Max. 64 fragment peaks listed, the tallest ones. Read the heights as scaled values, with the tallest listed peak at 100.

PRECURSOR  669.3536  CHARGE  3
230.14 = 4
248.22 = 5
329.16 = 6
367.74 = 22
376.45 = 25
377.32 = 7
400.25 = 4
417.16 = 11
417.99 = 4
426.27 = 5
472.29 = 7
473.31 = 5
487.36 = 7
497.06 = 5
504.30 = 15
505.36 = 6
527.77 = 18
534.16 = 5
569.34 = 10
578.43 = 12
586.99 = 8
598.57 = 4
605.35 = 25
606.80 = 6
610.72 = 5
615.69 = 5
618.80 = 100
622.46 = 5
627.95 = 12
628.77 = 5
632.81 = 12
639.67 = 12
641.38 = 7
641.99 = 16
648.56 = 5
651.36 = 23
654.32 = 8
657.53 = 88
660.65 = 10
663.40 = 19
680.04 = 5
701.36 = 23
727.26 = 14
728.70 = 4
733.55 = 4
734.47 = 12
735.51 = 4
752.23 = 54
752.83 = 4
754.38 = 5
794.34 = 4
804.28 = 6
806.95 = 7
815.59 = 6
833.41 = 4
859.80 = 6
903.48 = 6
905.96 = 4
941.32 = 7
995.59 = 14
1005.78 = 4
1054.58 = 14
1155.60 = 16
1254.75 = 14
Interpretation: (+229.16)-MNFGDFLTVM(+15.99)TQK(+229.16) 99%
Formula: C84[13C]8H146N18[15N]2O25S2
Error: -1.4 ppm
Backbone bonds with an ion: 9 of 12
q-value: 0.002
Source protein: Centrin-2 (CETN2, P41208)
Residues: 84-96
Species: Homo sapiens
Precursor neutral mass: 2005.039 Da
Fragment matches:
ion	m/z
y1	376.45
y2	504.30
y3	605.35
y5^2+	426.27
y8^2+	606.80
b3	622.46
b5	794.34
b6	941.32
b7	1054.58
b7^2+	527.77
b8	1155.60
b8^2+	578.43
b9	1254.75
b9^2+	627.95
b10^2+	701.36
y2-NH3	487.36
y4-H2O	734.47
y5-H2O	833.41
b8-H2O^2+	569.34
b9-H2O^2+	618.80
b12-H2O^2+	806.95
a4	651.36
b11^2+ or y4	752.23
p-H2O^3+	663.40
y1 isotope	377.32
y2 isotope	505.36

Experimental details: The sample derives from Homo sapiens. Experimental condition: fraction: 5. Protein digestion was performed with trypsin. Spectra were acquired by CID fragmentation; the instrument was Orbitrap Fusion Lumos. Fragment tolerance: 0.5 m/z.